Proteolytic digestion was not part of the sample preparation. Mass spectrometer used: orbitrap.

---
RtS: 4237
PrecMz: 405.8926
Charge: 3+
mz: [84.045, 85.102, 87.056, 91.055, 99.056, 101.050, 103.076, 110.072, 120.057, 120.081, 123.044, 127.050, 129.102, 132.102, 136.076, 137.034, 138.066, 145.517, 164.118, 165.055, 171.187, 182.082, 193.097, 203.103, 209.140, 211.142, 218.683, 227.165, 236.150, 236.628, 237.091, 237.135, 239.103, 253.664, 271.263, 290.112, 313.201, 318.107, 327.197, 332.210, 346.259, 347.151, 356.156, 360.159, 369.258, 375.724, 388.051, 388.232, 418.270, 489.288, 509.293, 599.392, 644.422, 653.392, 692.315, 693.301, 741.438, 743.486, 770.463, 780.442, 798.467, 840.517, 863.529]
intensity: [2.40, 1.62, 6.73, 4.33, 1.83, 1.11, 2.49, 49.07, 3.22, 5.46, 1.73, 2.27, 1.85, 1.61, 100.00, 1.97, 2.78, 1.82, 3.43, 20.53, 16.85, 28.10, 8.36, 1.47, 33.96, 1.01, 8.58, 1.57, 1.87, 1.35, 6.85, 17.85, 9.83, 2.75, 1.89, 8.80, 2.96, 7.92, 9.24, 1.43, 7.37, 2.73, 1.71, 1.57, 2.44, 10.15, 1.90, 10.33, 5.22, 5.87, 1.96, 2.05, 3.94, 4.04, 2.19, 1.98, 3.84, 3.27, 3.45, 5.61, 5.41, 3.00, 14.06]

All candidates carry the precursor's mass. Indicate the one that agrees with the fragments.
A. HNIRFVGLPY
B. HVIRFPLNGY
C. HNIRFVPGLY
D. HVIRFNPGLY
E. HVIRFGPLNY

Chosen: B (HVIRFPLNGY). The b and y ion matches total 1 for A, 9 for B, 1 for C, 5 for D and 5 for E.

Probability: 99%
Peak labels: {"imm Y": 136.076, "imm H": 110.072, "a2": 209.140, "y1": 182.082, "b2": 237.135, "b7": 863.529, "b6^2+": 375.724, "y2": 239.103, "b5^2+": 327.197, "imm N": 87.056, "b8^2+": 489.288, "imm F": 120.081, "b5": 653.392, "b4^2+": 253.664, "b3-H2O": 332.210}